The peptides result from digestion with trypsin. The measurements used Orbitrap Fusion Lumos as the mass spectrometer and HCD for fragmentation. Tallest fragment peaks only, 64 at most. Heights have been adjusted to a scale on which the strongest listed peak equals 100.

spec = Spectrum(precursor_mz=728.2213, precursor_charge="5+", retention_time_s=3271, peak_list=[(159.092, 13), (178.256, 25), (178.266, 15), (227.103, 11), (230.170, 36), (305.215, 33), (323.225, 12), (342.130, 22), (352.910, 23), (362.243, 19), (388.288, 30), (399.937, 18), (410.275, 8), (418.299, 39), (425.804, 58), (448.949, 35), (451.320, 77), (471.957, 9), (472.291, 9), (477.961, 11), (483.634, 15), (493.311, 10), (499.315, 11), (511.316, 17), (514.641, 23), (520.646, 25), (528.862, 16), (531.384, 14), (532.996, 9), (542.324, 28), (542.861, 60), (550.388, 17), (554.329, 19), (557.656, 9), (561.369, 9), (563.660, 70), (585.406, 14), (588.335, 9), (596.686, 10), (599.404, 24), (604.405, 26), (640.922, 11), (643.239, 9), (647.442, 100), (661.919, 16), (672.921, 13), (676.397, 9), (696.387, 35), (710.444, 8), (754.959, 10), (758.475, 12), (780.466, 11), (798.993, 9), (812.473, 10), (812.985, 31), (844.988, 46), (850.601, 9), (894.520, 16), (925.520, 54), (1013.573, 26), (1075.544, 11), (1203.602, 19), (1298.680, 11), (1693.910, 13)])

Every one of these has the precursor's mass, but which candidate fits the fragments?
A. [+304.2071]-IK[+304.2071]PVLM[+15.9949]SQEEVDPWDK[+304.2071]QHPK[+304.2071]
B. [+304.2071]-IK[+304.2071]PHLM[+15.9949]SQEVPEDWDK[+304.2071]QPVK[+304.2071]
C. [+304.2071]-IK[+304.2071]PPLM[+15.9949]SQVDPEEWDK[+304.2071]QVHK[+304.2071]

Option B, [+304.2071]-IK[+304.2071]PHLM[+15.9949]SQEVPEDWDK[+304.2071]QPVK[+304.2071].

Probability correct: 99%
Assigned peaks: 159.092 -> W immonium; 227.103 -> int. PE; 305.215 -> cleaved tag; 342.130 -> int. PED; 362.243 -> b4 3+; 399.937 -> b5 3+; 418.299 -> b1; 425.804 -> b2 2+; 448.949 -> b6 3+; 451.320 -> y1; 477.961 -> b7 3+; 520.646 -> b8 3+; 542.861 -> b4 2+; 550.388 -> y2; 561.369 -> int. K[+304.2071]Q; 563.660 -> b9 3+; 596.686 -> b10 3+; 599.404 -> b5 2+; 604.405 -> y5 2+; 643.239 -> int. PEDWD; 647.442 -> y3; 661.919 -> y6 2+; 672.921 -> b6 2+; 676.397 -> int. DK[+304.2071]Q; 754.959 -> y7 2+; 758.475 -> y4-NH3; 780.466 -> b8 2+; 812.473 -> y8 2+; 844.988 -> b9 2+; 850.601 -> b2; 894.520 -> b10 2+; 925.520 -> y10 2+; 1075.544 -> int. PEDWDK[+304.2071]